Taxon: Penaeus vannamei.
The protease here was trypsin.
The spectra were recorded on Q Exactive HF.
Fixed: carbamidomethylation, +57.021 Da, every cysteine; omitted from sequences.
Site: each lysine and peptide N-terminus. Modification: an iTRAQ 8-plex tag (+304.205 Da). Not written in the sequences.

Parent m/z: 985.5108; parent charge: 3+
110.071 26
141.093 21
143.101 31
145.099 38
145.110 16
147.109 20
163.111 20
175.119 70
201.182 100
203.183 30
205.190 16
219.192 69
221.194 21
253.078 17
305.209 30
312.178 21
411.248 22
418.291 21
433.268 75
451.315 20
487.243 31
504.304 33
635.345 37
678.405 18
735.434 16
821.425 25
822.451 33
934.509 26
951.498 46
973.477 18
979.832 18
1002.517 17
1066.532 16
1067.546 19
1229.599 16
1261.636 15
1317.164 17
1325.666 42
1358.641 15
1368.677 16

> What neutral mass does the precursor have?
The value is 2953.511 Da, the product of (m/z − 1.00728) and 3.

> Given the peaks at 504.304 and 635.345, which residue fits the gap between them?
Taking the difference yields 131.041, in agreement with methionine (M), residue mass 131.040.

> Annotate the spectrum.
y1 +R	175.119
y2 +H	312.178
y3 +V	411.248
y6 +PGI	678.405
y7 +G	735.434
y8 +S	822.451
y9 +E	951.498
y10 +D	1066.532
y11 +Y	1229.599
y12 +E	1358.641
y16(2+)	1067.546
y19(2+) +AMW	1261.636
b1 +Q	433.268
b2 +A	504.304
b3 +M	635.345
b4 +W	821.425
b5 +I	934.509
b11(2+)	1002.517
parent-NH3(3+)	979.832
Imm-H	110.071

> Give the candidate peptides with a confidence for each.
QAMWITKEEYDESGPGIVHR
Match confidence: near certain
Close rivals: nothing close

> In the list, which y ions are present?
y1, y2, y3, y6, y7, y8, y9, y10, y11, y12, y16 and y19.

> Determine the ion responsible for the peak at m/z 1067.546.
Ion: y16(2+). m/z: 1067.546. Corresponds to the last 16 residues (ITKEEYDESGPGIVHR), charge 2+.

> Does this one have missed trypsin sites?
1 (after K7).

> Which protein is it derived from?
Actin T2 (C7M84_015896, A0A423SPK0), residues 355 to 374; the same sequence is also encoded elsewhere (other genes: 10).